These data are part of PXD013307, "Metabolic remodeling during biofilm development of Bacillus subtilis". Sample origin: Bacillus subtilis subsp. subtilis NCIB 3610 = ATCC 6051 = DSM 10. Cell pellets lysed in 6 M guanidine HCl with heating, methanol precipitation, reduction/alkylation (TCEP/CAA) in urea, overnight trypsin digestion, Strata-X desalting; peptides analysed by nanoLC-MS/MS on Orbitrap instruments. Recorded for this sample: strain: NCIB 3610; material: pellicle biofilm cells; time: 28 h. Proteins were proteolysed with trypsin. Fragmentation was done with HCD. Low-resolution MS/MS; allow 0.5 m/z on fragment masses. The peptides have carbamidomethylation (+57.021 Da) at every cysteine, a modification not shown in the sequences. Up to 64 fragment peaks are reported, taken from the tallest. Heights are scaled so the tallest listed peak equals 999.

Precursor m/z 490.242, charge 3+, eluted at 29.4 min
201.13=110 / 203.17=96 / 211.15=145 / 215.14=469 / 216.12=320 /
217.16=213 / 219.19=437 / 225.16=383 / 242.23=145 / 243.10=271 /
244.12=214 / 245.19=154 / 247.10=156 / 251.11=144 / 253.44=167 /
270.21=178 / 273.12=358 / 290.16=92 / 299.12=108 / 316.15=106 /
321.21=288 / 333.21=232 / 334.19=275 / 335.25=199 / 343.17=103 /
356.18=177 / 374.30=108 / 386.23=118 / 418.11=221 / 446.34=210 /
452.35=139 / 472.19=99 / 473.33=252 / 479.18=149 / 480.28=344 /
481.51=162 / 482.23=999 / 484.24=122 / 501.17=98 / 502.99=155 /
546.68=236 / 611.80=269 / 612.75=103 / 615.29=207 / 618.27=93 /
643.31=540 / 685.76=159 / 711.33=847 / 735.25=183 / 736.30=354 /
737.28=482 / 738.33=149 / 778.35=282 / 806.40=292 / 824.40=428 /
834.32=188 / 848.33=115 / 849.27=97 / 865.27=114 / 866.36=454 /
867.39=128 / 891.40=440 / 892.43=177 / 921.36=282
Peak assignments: 618.27 is y5, 374.30 is y6^2 +E, 834.32 is y7 +S, 891.40 is y8 +G, 446.34 is y8^2, 502.99 is y9^2 +I, 611.80 is y11^2 +MS, 247.10 is b2 +VF, 219.19 is a2, 892.43 is y8 isotope
Match: VFMSIGSEEGREK 90%
Modified residues: none | Bonds covered: 6 of 12 | Protein's organism: Bacillus subtilis | Measured neutral mass: 1467.704 Da | Order not shown by the fragments: V1-F2, M3-S4, E9-K13